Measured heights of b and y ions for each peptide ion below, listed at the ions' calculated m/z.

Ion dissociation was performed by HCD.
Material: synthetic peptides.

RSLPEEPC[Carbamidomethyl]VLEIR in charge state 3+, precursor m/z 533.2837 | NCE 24
175.12:0.020 <y1>
227.64:0.040 <b4^2>
265.67:0.020 <y4^2>
288.20:0.070 <y2>
292.16:0.020 <b5^2>
315.20:0.010 <y5^2>
356.68:0.040 <b6^2>
357.22:0.170 <b3>
405.21:0.010 <b7^2>
417.25:0.090 <y3>
443.74:1.000 <y7^2>
485.23:0.020 <b8^2>
530.33:0.290 <y4>
534.76:0.020 <b9^2>
583.32:0.250 <b5>
621.31:0.010 <y10^2>
629.40:0.180 <y5>
712.36:0.690 <b6>
789.43:0.100 <y6>
886.48:0.280 <y7>
969.45:0.050 <b8>
1015.52:0.010 <y8>
1068.51:0.020 <b9>

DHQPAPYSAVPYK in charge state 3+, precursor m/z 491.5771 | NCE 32
147.11:0.130 <y1>
239.61:0.040 <b4^2>
253.09:0.340 <b2>
275.12:0.070 <b5^2>
310.18:0.120 <y2>
323.65:0.070 <b6^2>
381.15:0.930 <b3>
407.23:1.000 <y3>
462.74:0.100 <y8^2>
478.20:0.240 <b4>
506.30:0.110 <y4>
549.24:0.550 <b5>
577.33:0.070 <y5>
646.29:0.010 <b6>
664.37:0.330 <y6>
827.43:0.140 <y7>
924.48:0.140 <y8>
967.43:0.020 <b9>

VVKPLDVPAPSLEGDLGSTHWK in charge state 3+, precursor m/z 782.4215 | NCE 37
147.11:0.255 <y1>
199.14:0.255 <b2>
333.19:0.596 <y2>
424.77:0.064 <b8^2>
470.25:0.702 <y3>
472.24:0.064 <y8^2>
537.38:0.064 <b5>
552.33:0.064 <b11^2>
571.30:0.319 <y4>
621.81:0.064 <y11^2>
652.40:0.340 <b6>
658.33:0.277 <y5>
713.85:0.340 <y13^2>
715.35:0.936 <y6>
751.47:0.830 <b7>
828.44:0.809 <y7>
919.56:0.468 <b9>
943.46:0.255 <y8>
1000.48:1.000 <y9>
1103.65:0.128 <b11>
1129.53:0.596 <y10>
1242.61:0.170 <y11>
1329.64:0.234 <y12>
1426.70:0.404 <y13>
1497.73:0.064 <y14>
1594.79:0.298 <y15>

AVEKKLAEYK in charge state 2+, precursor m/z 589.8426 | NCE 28
147.11:0.500 <y1>
171.11:0.560 <b2>
300.16:0.130 <b3>
310.18:1.000 <y2>
439.22:0.090 <y3>
440.27:0.220 <y7^2>
504.79:0.670 <y8^2>
510.26:0.210 <y4>
516.79:0.070 <b9^2>
554.32:0.340 <y9^2>
556.35:0.140 <b5>
623.34:0.390 <y5>
669.43:0.120 <b6>
740.47:0.120 <b7>
751.43:0.510 <y6>
869.51:0.710 <b8>
879.53:0.460 <y7>
1008.57:0.620 <y8>
1032.57:0.380 <b9>

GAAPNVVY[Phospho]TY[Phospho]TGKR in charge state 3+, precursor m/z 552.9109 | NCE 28
129.07:0.491 <b2>
175.12:0.309 <y1>
200.10:0.255 <b3>
360.24:0.091 <y3>
461.28:0.073 <y4>
524.70:0.364 <y7^2>
574.23:0.600 <y8^2>
623.77:0.455 <y9^2>
680.79:0.546 <y10^2>
704.31:0.091 <y5>
729.31:1.000 <y11^2>
764.83:0.127 <y12^2>
805.36:0.236 <y6>
1048.39:0.437 <y7>
1147.46:0.255 <y8>

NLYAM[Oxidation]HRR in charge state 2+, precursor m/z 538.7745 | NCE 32
175.12:1.000 <y1>
228.13:0.680 <b2>
391.20:0.360 <b3>
425.21:0.180 <y6^2>
462.23:0.130 <b4>
468.28:0.130 <y3>
481.75:0.090 <y7^2>
615.31:0.060 <y4>
686.35:0.100 <y5>
849.41:0.140 <y6>
902.43:0.190 <b7>

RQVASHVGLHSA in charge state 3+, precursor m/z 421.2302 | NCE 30
177.09:0.410 <y2>
285.17:0.080 <b2>
314.15:0.230 <y3>
340.19:0.660 <b6^2>
360.69:0.090 <y7^2>
384.24:0.160 <b3>
389.72:0.210 <b7^2>
418.23:1.000 <b8^2>
427.23:0.050 <y4>
455.27:0.260 <b4>
474.77:0.500 <b9^2>
484.25:0.280 <y5>
542.30:0.770 <b5>
543.30:0.290 <b10^2>
583.32:0.230 <y6>
679.36:0.270 <b6>
948.54:0.140 <b9>

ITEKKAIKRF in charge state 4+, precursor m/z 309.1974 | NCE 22
297.54:0.020 <y7^3>
317.71:0.020 <y5^2>
340.55:0.020 <y8^3>
374.23:1.000 <y9^3>
381.75:0.020 <y6^2>
445.80:0.100 <y7^2>
450.28:0.030 <y3>
510.32:0.040 <y8^2>
563.37:0.010 <y4>
634.40:0.020 <y5>

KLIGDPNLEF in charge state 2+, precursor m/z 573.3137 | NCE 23
166.09:0.710 <y1>
242.19:0.050 <b2>
295.13:0.160 <y2>
355.27:0.180 <b3>
369.71:0.080 <b7^2>
408.21:0.020 <y3>
426.25:0.260 <b8^2>
490.77:0.260 <b9^2>
527.32:0.300 <b5>
619.31:0.140 <y5>
624.37:0.020 <b6>
738.41:0.600 <b7>
791.36:0.040 <y7>
851.50:0.950 <b8>
904.44:0.040 <y8>
980.54:1.000 <b9>